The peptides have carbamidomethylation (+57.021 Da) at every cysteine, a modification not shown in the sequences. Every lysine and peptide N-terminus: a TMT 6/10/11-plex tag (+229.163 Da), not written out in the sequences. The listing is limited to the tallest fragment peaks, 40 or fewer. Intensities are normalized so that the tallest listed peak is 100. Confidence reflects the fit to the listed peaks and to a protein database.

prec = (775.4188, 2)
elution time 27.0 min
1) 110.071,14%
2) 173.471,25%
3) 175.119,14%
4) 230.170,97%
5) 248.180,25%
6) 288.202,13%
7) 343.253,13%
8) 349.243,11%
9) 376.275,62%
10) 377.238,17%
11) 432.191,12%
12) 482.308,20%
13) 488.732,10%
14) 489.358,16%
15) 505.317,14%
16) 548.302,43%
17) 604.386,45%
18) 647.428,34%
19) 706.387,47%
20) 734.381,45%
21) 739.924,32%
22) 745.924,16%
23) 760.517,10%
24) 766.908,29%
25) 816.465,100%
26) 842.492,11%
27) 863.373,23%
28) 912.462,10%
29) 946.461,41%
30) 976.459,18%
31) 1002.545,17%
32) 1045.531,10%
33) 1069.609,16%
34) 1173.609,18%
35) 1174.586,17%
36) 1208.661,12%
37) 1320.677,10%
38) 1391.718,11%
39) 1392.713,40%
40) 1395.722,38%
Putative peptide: FGNWPDVEK
Reliability: 0.90
PTMs: only the fixed ones | Monoisotopic mass: 1548.8342 Da | Precursor error: -7.2 ppm | Bonds covered: 6 of 8 | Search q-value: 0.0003 | Protein match: HTH CENPB-type domain-containing protein (CTHT_0036780, G0S7L7) | Stretches of unproven order: G2-N3, P5-D6
Labelled peaks:
1) 110.071,14% ?
2) 173.471,25% ?
3) 175.119,14% ?
4) 230.170,97% cleaved tag
5) 248.180,25% ?
6) 288.202,13% ?
7) 343.253,13% ?
8) 349.243,11% a1
9) 376.275,62% y1
10) 377.238,17% b1
11) 432.191,12% ?
12) 482.308,20% ?
13) 488.732,10% ?
14) 489.358,16% ?
15) 505.317,14% y2
16) 548.302,43% b3
17) 604.386,45% y3
18) 647.428,34% ?
19) 706.387,47% a4
20) 734.381,45% b4
21) 739.924,32% ?
22) 745.924,16% ?
23) 760.517,10% ?
24) 766.908,29% prec-17^2
25) 816.465,100% y5
26) 842.492,11% ?
27) 863.373,23% ?
28) 912.462,10% ?
29) 946.461,41% b6
30) 976.459,18% ?
31) 1002.545,17% y6
32) 1045.531,10% b7
33) 1069.609,16% ?
34) 1173.609,18% y8
35) 1174.586,17% ?
36) 1208.661,12% ?
37) 1320.677,10% ?
38) 1391.718,11% ?
39) 1392.713,40% ?
40) 1395.722,38% ?

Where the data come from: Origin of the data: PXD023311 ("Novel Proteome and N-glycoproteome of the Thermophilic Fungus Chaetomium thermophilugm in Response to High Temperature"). The sample under study is from Thermochaetoides thermophila. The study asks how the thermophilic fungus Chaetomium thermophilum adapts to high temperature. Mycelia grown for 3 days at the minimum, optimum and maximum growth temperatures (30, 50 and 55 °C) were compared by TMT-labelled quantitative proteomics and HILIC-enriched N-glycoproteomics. The sample: strain: CGMCC 3.17990; material: mycelium; medium: CCM medium; time: 3 days growth; temperature: 30, 50 and 55 °C mixed in one TMT set; fraction: 4. Digestion protease: trypsin. MS instrument: Q Exactive Plus | fragmentation: HCD.